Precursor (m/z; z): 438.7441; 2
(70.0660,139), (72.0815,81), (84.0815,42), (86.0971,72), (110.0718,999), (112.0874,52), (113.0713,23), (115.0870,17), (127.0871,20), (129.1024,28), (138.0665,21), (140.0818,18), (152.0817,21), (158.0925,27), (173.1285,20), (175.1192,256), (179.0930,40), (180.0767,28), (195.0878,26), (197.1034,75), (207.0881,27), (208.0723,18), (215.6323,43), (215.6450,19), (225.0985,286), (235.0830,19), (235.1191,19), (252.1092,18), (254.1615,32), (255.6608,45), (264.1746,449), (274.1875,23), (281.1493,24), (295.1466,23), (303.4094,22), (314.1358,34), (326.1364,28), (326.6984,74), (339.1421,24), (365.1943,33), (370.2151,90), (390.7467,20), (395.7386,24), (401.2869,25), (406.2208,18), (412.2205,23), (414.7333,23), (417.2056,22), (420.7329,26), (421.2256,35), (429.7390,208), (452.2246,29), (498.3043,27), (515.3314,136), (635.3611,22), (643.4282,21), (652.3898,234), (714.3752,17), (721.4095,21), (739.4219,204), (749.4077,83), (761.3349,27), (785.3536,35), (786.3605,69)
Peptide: HSHNIIR
Probability correct: 99%
Mods: none; Molecular formula: C37H61N15O10; Precursor mass error: +1.2 ppm; Matched intensity: 63%; Bond coverage: 6 of 6; From protein: DUF1015 domain-containing protein (NITINOP_3382, A0A0S4KVC5); Precursor neutral mass: 875.474 Da
Annotation: 110.0718 [H immonium], 225.0985 [b2], 175.1192 [y1], 652.3898 [y5], 429.7390 [precursor-H2O^2+], 739.4219 [y6], 515.3314 [y4], 370.2151 [y6^2+], 197.1034 [a2], 326.6984 [y5^2+], 86.0971 [L/I immonium], 112.0874 [R-NH3 immonium], 365.1943 [internal-HNI], 452.2246 [internal-SHNI], 158.0925 [y1-NH3], 207.0881 [b2-H2O], 498.3043 [y4-NH3], 401.2869 [y3], 339.1421 [internal-SHN], 295.1466 [b5^2+], 635.3611 [y5-NH3], 721.4095 [y6-H2O], 252.1092 [internal-HN]

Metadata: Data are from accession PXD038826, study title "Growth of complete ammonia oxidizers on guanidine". Biological source: Candidatus Nitrospira inopinata. The peptides result from digestion with trypsin. Note that the data were acquired on Q Exactive HF with HCD fragmentation.